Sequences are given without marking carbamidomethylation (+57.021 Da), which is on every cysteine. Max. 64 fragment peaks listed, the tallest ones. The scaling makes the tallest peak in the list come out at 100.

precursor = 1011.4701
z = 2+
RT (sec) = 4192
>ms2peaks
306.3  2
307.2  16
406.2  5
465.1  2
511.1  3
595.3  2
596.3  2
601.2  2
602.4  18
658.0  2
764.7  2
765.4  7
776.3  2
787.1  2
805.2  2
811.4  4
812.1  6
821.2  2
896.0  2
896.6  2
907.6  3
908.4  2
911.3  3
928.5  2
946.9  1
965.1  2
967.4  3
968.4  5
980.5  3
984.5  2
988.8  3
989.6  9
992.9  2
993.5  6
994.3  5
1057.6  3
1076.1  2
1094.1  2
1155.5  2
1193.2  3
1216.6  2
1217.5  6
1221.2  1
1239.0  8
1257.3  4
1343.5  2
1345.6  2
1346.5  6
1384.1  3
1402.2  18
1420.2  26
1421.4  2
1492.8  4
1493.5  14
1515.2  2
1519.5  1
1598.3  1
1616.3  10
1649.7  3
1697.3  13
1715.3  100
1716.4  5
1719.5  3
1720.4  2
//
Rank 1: EAGDGVFECEYYPVVPGK[Label:13C(6)] (prob. 99%)
Molecular formula: C85[13C]6H130N20O30S | Matched intensity: 69% | Cleavages seen: 9 of 17 | Source protein: Filamin-C (Flnc, Q8VHX6) | Neutral mass: 2020.926 Da | Residues whose order the peaks leave open: E1-D4, G5-V6, E10-Y11, P13-V14, P16-K18
Annotated peaks:
1715.3  b(15)
1420.2  b(12)
1402.2  b(12)-H2O
602.4  y(6)
307.2  y(3)
1493.5  y(12)
1697.3  b(15)-H2O
1616.3  b(14)
765.4  y(7)
1217.5  y(10)
1346.5  y(11)
406.2  y(4)
1716.4  b(15) M+1
1257.3  b(11)
1649.7  y(14)
1057.6  y(9)
511.1  b(6)-H2O
965.1  b(9)
1076.1  b(10)-H2O
1421.4  b(12) M+1

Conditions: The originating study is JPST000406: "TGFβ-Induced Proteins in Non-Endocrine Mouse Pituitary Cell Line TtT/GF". The specimen is from Mus musculus. Sample details: strain: TtT/GF; material: cultured cells; silac mix: vehicle (light) and SB431542 TGFβ receptor I inhibitor (heavy); fraction: fraction 1. Proteins were subjected to digestion with trypsin. Spectra from LTQ Orbitrap. Fragment masses are of low resolution, good to about 0.5 m/z.